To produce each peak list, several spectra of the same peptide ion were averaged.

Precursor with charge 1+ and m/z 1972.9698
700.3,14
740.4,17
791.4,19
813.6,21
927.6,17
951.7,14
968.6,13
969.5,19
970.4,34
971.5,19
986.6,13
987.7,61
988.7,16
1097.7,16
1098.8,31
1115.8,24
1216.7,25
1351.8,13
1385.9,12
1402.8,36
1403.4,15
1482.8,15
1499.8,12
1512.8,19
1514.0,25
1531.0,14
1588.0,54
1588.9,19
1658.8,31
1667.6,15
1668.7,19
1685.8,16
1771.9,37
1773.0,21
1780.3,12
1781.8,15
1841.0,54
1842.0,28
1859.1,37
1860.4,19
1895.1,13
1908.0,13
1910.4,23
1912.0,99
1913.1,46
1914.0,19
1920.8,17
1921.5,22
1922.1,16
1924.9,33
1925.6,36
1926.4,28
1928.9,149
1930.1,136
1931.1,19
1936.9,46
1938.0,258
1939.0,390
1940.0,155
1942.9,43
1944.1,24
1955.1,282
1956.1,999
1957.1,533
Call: NSIAGQWTQPVWMGELR
Certainty: 0.99
Other contenders: nothing close
Molecular formula: C88H133N25O25S | Monoisotopic mass: 1971.9625 Da | Share of listed intensity explained: 34% | Backbone bonds with an ion: 4 of 16 | Protein: Vitellogenin-2 (VTG2, P02845) | Protein positions: 774-790 | Order not fixed by the main ion series: S2-Q6, T8-Q9, P10-R17
Fragment assignments:
987.7	y8+
988.7	y8+ M+1
1216.7	y10+
1402.8	y11+
1859.1	y16+
1955.1	prec-H2O+
1956.1	prec-NH3+

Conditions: Species: Gallus gallus. Fragmented by CID. Fragment m/z values are accurate only to about 0.5.